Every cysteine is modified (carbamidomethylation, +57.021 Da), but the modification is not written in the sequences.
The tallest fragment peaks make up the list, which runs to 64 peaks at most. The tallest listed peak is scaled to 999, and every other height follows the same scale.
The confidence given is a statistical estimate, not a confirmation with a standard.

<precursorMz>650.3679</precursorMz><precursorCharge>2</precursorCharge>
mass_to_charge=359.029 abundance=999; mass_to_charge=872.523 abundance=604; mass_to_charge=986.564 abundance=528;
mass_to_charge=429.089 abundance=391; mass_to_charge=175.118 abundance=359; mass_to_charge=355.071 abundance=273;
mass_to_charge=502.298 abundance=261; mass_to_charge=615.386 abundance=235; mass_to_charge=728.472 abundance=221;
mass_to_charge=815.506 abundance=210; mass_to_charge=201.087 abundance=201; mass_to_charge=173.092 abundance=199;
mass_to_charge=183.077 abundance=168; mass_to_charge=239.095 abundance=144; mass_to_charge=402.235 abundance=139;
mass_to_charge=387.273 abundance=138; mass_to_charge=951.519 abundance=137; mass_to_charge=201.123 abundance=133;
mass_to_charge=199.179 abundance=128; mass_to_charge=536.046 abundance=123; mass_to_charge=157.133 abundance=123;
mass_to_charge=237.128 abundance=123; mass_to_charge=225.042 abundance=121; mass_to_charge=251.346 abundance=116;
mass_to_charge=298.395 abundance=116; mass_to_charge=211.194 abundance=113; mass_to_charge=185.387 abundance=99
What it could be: {"EALNGSILDVLR": "weak, 50%", "EALNGSLLDVLR": "weak, 50%"}
The I/L forms fit the peaks equally well.
Observed mass: 1298.721 Da
Identified fragments for the leading candidate: 872.523 [y8], 986.564 [y9], 175.118 [y1], 502.298 [y4], 615.386 [y5], 728.472 [y6], 815.506 [y7], 201.087 [b2], 173.092 [a2], 183.077 [b2-H2O], 387.273 [y3], 201.123 [int. SI]

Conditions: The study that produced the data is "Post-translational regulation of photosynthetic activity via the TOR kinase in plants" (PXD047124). The sample was prepared from Nicotiana benthamiana. Experimental condition: material: leaf; treatment: biotin labelling; extract: streptavidin enrichment of biotinylated proteins. Proteins were proteolysed with trypsin. Spectra were recorded on Q Exactive using HCD fragmentation.